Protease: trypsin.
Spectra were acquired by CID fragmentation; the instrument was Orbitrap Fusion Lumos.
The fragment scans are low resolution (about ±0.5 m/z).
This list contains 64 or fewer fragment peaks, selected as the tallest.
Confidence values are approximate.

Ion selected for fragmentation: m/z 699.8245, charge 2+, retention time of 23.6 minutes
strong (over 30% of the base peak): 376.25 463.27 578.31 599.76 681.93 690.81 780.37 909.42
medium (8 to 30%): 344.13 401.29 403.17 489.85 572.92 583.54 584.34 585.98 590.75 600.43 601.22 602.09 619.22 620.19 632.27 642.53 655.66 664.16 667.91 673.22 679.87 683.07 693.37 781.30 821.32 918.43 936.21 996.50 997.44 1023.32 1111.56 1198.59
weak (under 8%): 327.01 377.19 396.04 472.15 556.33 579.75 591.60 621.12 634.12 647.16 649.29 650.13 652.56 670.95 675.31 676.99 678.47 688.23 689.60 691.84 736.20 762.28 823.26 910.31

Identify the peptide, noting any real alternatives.
SLSDSESDDSK(+229.16)
Assignment confidence: confident, 99%

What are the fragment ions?
- y1, 376.25
- y1 iso1, 377.19
- b4, 403.17
- y2, 463.27
- b5-H2O, 472.15
- y7-H2O 2+, 489.85
- y8 2+, 556.33
- y3, 578.31
- y9 2+, 599.76
- b6-H2O, 601.22
- b6, 619.22
- b6 iso1, 620.19
- y4-H2O, 675.31
- b7-H2O, 688.23
- p-H2O 2+, 690.81
- y4, 693.37
- y5-H2O, 762.28
- y5, 780.37
- y5 iso1, 781.30
- b8, 821.32
- y6, 909.42
- y6 iso1, 910.31
- b9, 936.21
- y7, 996.50
- y7 iso1, 997.44
- b10, 1023.32
- y8, 1111.56
- y9, 1198.59

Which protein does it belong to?
Chromobox protein homolog 3 (CBX3, Q13185), residues 93 to 103.

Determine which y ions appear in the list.
y1, y2, y3, y4, y5, y6, y7, y8 and y9.